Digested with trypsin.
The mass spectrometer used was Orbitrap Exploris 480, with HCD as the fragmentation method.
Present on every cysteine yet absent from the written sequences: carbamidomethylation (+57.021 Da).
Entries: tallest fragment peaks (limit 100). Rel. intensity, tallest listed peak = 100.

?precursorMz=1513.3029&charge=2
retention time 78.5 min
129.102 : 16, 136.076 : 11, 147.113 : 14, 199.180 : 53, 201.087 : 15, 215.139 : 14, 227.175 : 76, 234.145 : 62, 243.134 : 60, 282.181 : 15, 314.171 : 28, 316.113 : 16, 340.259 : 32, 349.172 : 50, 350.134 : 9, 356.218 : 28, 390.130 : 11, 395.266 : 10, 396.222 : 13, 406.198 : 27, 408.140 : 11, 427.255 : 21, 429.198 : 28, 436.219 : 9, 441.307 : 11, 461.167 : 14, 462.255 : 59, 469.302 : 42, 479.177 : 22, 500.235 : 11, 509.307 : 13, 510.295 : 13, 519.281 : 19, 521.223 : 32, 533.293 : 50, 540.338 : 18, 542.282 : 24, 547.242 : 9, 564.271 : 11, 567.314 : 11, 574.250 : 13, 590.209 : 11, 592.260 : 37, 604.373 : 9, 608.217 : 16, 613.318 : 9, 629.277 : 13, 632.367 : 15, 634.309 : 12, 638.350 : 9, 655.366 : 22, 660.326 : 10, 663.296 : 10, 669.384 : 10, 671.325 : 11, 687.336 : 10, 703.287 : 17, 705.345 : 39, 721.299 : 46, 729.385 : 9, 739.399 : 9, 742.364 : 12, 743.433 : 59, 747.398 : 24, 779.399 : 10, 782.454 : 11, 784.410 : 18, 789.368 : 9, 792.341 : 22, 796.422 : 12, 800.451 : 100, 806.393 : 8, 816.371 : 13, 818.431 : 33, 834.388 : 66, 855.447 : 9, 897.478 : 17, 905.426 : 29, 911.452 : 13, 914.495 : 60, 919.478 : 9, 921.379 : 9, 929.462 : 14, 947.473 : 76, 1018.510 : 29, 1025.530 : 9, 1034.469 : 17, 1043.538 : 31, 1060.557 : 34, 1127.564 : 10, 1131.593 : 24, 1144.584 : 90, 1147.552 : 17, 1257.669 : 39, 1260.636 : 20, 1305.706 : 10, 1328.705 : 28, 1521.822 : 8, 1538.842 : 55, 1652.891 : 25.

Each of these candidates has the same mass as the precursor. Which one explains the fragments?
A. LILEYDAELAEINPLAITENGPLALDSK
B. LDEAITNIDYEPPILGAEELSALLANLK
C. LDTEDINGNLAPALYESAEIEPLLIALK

A
Matches (b and y ions) = 24 for A, 3 for B and 1 for C.

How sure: confident
Assigned peaks: y1 147.113 | y2 234.145 | y3 349.172 | y4 462.255 | y5 533.293 | y7 743.433 | y8 800.451 | y9 914.495 | y10 1043.538 | y11 1144.584 | y12 1257.669 | y13 1328.705 | y15 1538.842 | y16 1652.891 | b2 227.175 | b3 340.259 | b4 469.302 | b5 632.367 | b6 747.398 | b7 818.431 | b8 947.473 | b9 1060.557 | b10 1131.593 | b11 1260.636 | y1-H2O 129.102 | y10-H2O 1025.530 | y11-NH3 1127.564 | y15-NH3 1521.822 | b6-H2O 729.385 | b8-H2O 929.462 | a2 199.180 | a4 441.307 | a5 604.373 | a8 919.478 | int(AE) 201.087 | int(IT) 215.139 | int(LE) 243.134 | int(PLA) 282.181 | int(AEL) 314.171 | int(DAE) 316.113 | int(YDA) 350.134 | int(ILE) 356.218 | int(EYD-H2O) 390.130 | int(PLAI) 395.266 | int(NPLA) 396.222 | int(LEY) 406.198 | int(EYD) 408.140 | int(LAEI) 427.255 | int(DAEL) 429.198 | int(EYDA) 479.177 | int(PLALD) 510.295 | int(ILEY) 519.281 | int(LEYD) 521.223 | immonium Y 136.076